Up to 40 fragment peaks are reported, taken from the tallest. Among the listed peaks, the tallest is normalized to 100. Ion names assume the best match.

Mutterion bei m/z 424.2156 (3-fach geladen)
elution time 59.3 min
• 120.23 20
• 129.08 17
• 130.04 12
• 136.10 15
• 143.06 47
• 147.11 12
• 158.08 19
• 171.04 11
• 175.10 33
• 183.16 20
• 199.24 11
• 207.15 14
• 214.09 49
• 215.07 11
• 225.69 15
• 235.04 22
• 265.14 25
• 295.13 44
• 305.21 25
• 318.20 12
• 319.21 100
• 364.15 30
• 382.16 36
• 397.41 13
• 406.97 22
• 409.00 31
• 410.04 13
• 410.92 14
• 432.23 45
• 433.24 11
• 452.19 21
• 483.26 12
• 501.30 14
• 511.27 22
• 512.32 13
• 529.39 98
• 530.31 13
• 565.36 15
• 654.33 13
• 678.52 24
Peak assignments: y1+ 175.10; y3+ 319.21; y4+ 432.23; y5+ 529.39; b2+ 295.13; b3+ 382.16; y1-NH3+ 158.08; y2-H2O+ 214.09; b3-H2O+ 364.15; y5++ or b4++ 265.14; y4+ M+1 433.24; y5+ M+1 530.31
Leading candidate: FM[+15.9949]SFVNPLSGR, probability 99%
Calculated monoisotopic mass: 1269.6176 Da
Precursor mass error: +5.8 ppm
Explained intensity: 51%
Backbone bonds with an ion: 6 of 10
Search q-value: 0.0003

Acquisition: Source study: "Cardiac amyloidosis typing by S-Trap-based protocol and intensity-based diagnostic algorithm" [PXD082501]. organism=Homo sapiens. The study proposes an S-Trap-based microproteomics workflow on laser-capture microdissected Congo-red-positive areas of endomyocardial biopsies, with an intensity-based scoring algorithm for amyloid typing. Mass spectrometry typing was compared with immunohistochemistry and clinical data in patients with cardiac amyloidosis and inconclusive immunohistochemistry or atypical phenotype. The sample: material: endomyocardial biopsy, amyloid-rich microdissected area; clinical group: cardiac amyloidosis; extract: S-Trap tryptic digest. The proteins had been digested by trypsin. The peptide ions were fragmented by HCD; the mass spectrometer was Orbitrap Fusion. Fragment masses are of low resolution, good to about 0.5 m/z.